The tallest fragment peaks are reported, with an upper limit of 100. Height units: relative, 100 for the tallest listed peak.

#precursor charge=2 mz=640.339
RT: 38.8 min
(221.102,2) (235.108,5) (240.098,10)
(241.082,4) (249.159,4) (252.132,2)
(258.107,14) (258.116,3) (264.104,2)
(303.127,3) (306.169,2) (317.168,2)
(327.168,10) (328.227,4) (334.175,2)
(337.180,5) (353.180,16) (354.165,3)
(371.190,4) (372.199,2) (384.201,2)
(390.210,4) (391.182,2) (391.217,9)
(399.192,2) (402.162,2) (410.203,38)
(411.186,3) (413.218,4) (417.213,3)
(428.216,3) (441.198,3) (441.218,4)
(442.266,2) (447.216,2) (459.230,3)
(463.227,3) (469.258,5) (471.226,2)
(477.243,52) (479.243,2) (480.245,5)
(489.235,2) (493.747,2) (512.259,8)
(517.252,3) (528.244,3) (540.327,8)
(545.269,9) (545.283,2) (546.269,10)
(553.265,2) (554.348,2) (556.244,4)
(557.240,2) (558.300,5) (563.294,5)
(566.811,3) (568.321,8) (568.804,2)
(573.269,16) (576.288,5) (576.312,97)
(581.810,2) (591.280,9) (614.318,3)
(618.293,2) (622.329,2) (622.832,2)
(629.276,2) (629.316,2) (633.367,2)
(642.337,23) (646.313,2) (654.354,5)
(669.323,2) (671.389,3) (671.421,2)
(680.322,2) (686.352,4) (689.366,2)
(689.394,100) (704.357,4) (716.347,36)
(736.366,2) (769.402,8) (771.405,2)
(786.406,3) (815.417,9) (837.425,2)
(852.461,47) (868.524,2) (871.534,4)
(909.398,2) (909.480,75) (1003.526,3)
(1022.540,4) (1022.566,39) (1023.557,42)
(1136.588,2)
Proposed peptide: EQLGYIVSSGAR, probability 99%
Elemental formula: C55H90N16O19
Intensity explained: 61%
Peaks accounted for: 390.210 (y4), 477.243 (y5), 576.312 (y6), 689.394 (y7), 852.461 (y8), 909.480 (y9), 1022.566 (y10), 258.107 (b2), 371.190 (b3), 428.216 (b4), 591.280 (b5), 704.357 (b6), 372.199 (y4-H2O), 459.230 (y5-H2O), 558.300 (y6-H2O), 671.389 (y7-H2O), 566.811 (y11-H2O++), 240.098 (b2-H2O), 241.082 (b2-NH3), 353.180 (b3-H2O), 354.165 (b3-NH3), 410.203 (b4-H2O), 411.186 (b4-NH3), 573.269 (b5-H2O), 686.352 (b6-H2O), 786.406 (b7-NH3), 334.175 (int(LGY))

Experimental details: Source organism: Adineta vaga. The sample: material: whole animal soluble protein extract. The digestion used trypsin. Recorded on timsTOF Pro.